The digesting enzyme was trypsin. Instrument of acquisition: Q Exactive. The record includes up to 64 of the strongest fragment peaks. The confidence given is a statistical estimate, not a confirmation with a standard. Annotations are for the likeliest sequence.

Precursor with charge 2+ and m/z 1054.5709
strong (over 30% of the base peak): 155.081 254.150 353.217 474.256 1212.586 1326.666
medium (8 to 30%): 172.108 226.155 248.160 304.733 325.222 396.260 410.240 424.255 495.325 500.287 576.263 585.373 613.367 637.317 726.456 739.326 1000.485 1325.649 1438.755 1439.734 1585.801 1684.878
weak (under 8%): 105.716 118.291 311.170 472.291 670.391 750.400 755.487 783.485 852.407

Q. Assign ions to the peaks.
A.
mz,ion
248.160,y2 +TK
474.256,y4 +PE
637.317,y5 +Y
750.400,y6 +L
1000.485,y8 +SY
1212.586,y10 +PD
1325.649,y11 +L
1438.755,y12 +I
1585.801,y13 +F
1684.878,y14 +V
424.255,b5
670.391,b7 +VF
783.485,b8 +I
396.260,a5
155.081,internal-PG
254.150,internal-PGV
353.217,internal-PGVV
500.287,internal-PGVVF
576.263,internal-PDSYL
613.367,internal-PGVVFI
739.326,internal-PDSYLY

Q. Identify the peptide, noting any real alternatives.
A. GLPGVVFILPDSYLYPETK 99%

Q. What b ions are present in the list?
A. b5, b7 and b8.

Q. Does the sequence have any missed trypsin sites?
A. No.